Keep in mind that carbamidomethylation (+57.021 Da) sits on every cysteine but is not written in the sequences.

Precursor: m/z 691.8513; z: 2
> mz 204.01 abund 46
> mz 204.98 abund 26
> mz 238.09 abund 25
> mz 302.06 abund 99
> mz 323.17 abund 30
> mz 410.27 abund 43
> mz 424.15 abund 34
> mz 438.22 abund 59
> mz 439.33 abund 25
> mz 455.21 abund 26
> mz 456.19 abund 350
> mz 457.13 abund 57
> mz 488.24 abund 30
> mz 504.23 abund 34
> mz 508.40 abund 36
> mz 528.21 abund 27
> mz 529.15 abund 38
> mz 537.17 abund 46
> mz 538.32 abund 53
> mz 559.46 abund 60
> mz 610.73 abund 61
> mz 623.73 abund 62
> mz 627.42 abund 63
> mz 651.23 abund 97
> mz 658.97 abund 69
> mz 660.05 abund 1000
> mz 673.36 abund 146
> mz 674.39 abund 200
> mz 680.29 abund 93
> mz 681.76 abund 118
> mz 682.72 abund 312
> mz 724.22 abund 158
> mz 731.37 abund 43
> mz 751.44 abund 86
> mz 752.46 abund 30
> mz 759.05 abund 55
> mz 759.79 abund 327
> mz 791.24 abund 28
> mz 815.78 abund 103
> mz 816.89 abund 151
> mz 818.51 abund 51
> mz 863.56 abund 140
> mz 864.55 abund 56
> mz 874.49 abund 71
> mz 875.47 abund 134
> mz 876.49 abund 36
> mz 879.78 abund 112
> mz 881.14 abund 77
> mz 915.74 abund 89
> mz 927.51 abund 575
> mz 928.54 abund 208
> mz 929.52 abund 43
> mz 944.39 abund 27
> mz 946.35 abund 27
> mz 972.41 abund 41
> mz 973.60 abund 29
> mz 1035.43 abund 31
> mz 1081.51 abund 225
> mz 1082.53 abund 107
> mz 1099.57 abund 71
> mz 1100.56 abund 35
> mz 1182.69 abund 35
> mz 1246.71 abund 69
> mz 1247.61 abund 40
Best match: K(+8.01)FGDPVVQSDM(+15.99)K(+8.01)
Probability: 0.99
Chemical formula: C47[13C]12H95N11[15N]4O20S; Precursor mass error: -0.1 ppm; Bonds covered: 7 of 11; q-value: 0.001; Taxon: Homo sapiens; Neutral mass: 1381.688 Da; Order taken from the database: G3-D4, P5-V6, S9-D10, M11-K12
Ion assignments:
302.06: y2+
323.17: b3-H2O+
438.22: b4-H2O+
456.19: b4+
457.13: b4+ isotope
504.23: y4+
682.72: p-H2O++
731.37: y6+
751.44: b7+
752.46: b7+ isotope
927.51: y8+
928.54: y8+ isotope
1081.51: b10+
1099.57: y10+
1100.56: y10+ isotope
1246.71: y11+
1247.61: y11+ isotope

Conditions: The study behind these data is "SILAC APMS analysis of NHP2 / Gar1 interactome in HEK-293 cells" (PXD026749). Organism: Homo sapiens. Sample conditions: strain: HEK293 Flp-In T-REx; material: GFP-Trap immunoprecipitate from whole-cell extract; treatment: doxycycline induction of GFP-tagged bait; time: 3 h induction; extract: SDS-PAGE gel slices, in-gel trypsin digest; mixed silac conditions: parental control cells (light), GFP-NHP2 (medium), GFP-GAR1 (heavy). Proteolysis was carried out with trypsin. The experiment used LTQ Orbitrap Elite as its mass spectrometer. Fragments were measured at unit resolution, so match them within 0.5 m/z.